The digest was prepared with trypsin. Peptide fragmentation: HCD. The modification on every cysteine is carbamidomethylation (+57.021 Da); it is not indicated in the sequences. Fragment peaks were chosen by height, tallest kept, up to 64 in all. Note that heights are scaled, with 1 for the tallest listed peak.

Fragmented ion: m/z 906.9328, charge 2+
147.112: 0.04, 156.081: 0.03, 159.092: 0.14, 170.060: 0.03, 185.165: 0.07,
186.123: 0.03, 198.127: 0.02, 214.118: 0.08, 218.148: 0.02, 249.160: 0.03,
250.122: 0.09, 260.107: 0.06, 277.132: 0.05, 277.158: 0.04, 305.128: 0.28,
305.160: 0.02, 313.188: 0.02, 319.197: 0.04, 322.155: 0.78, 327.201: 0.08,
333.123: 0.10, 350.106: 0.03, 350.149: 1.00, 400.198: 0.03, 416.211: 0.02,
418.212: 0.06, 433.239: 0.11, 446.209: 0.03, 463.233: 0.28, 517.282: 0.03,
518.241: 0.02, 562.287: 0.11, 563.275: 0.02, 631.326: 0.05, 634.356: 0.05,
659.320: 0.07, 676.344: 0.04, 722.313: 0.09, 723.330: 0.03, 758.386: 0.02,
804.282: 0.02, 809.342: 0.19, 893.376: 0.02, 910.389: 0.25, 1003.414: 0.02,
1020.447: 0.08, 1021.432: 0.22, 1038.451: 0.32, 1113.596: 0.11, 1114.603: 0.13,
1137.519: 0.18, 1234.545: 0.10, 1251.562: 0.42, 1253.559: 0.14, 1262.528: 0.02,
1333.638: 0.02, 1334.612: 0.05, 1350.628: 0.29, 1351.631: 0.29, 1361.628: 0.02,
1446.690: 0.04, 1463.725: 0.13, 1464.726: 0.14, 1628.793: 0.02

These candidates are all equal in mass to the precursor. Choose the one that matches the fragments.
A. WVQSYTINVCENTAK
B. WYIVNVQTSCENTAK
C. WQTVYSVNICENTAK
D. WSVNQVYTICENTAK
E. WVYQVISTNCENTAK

B, which is WYIVNVQTSCENTAK. Compare the matched b and y ions: 7 for A, 15 for B, 7 for C, 7 for D and 9 for E.

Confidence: almost certain, 99%
Peak identities: 147.112 is y1, 218.148 is y2, 319.197 is y3, 433.239 is y4, 562.287 is y5, 722.313 is y6, 809.342 is y7, 910.389 is y8, 1038.451 is y9, 1137.519 is y10, 1350.628 is y12, 1463.725 is y13, 350.149 is b2, 463.233 is b3, 676.344 is b5, 416.211 is y4-NH3, 1020.447 is y9-H2O, 1021.432 is y9-NH3, 1446.690 is y13-NH3, 659.320 is b5-NH3, 758.386 is b6-NH3, 1234.545 is b10-NH3, 322.155 is a2, 186.123 is int. VN-CO, 214.118 is int. VN, 313.188 is int. VNV, 327.201 is int. IVN, 159.092 is Imm-W, 1351.631 is y12 13C, 1464.726 is y13 13C